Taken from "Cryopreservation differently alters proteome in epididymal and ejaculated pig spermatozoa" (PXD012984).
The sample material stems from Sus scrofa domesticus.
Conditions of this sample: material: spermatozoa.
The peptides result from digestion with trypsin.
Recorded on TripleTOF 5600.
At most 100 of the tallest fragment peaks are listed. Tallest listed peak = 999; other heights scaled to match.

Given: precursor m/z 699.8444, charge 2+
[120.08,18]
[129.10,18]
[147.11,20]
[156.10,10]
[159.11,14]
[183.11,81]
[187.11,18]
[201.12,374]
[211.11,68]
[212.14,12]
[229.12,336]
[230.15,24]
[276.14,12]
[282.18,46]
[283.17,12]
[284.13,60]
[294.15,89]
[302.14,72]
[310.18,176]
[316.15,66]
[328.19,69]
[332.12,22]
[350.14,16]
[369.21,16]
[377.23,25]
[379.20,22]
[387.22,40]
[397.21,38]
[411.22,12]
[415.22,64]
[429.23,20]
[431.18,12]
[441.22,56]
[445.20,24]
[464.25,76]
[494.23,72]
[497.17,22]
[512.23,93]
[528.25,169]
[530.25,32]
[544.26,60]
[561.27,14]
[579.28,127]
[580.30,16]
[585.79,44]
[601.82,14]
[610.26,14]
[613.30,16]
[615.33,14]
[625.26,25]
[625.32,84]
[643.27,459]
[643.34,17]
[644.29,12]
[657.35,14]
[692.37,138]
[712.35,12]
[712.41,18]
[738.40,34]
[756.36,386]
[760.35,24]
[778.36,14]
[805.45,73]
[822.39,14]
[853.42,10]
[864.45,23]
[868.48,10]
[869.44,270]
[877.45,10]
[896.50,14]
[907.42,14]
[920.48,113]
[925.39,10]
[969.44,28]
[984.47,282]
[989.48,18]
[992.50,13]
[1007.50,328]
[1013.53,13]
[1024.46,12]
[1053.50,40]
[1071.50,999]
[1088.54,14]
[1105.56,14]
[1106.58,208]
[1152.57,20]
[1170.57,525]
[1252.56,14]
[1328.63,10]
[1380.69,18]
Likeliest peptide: EVVSDLIDSFM(ox)K
Match confidence: 0.99
Mass error: -0.4 ppm | Share of listed intensity explained: 88% | Bonds covered: 10 of 11 | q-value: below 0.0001 | Neutral mass: 1397.674 Da | Residues the ladder does not order: E1-V2
Ion assignments: immonium F (120.08), y1-H2O (129.10), y1 (147.11), internal-VS-CO (159.11), internal-VS (187.11), a2 (201.12), b2-H2O (211.11), b2 (229.12), y2-H2O (276.14), internal-VSD-H2O (284.13), y2 (294.15), internal-VSD (302.14), b3-H2O (310.18), internal-SDL (316.15), b3 (328.19), internal-DSF-H2O (332.12), internal-DSF (350.14), a4 (387.22), b4-H2O (397.21), b4 (415.22), y3 (441.22), y4-CH4SO (464.25), internal-DSFM(ox) (497.17), b5-H2O (512.23), y4 (528.25), b5 (530.25), y5-CH4SO (579.28), y10²⁺ (585.79), y5-H2O (625.26), b6-H2O (625.32), y5 (643.27), y6-CH4SO (692.37), b7-H2O (738.40), y6 (756.36), y7-CH4SO (805.45), b8-H2O (853.42), y7 (869.44), y8-CH4SO (920.48), y8 (984.47), y9-CH4SO (1007.50), y9-H2O (1053.50), y9 (1071.50), y10-CH4SO (1106.58), y10-H2O (1152.57), y10 (1170.57), b11 (1252.56)